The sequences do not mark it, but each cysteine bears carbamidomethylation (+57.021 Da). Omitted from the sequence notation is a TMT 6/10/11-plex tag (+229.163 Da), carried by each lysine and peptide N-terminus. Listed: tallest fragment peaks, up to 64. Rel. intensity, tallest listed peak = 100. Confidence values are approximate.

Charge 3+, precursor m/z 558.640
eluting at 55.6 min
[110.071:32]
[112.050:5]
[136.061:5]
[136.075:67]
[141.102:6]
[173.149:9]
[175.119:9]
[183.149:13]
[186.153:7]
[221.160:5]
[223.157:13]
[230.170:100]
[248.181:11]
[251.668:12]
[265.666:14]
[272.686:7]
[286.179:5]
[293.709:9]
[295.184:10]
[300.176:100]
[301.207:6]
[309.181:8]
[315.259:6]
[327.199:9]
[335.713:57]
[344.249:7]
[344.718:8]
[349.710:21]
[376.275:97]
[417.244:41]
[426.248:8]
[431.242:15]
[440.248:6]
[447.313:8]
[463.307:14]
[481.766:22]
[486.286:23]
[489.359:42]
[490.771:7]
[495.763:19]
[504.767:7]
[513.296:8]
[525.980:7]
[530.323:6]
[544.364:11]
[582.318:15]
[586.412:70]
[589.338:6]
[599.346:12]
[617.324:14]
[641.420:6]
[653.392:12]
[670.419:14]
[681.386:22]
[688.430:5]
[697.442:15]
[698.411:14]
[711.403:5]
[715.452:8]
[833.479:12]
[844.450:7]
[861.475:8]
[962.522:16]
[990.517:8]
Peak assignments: y1 (376.275), y2 (489.359), y3 (586.412), y3^2 (293.709), y4 (715.452), b3 (530.323), b3^2 (265.666), y4-18 (697.442), b3-17 (513.296), b4-98 (599.346), b4-98^2 (300.176), b5-98 (698.411), b5-98^2 (349.710), b6-98 (861.475), b6-98^2 (431.242), b7-98 (990.517), b7-98^2 (495.763), precursor-98^3 (525.980), Y immonium (136.075), cleaved tag (230.170)
Candidate peptides:
#1 RSGS[+79.9663]VYEPLK [0.99]
Monoisotopic mass: 1672.8955 Da; Explained intensity: 55%; Bond coverage: 5 of 9; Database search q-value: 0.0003; Measured neutral mass: 1672.898 Da

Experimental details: The sample was sourced from Homo sapiens. Enzyme: trypsin. Acquisition was done on Q Exactive.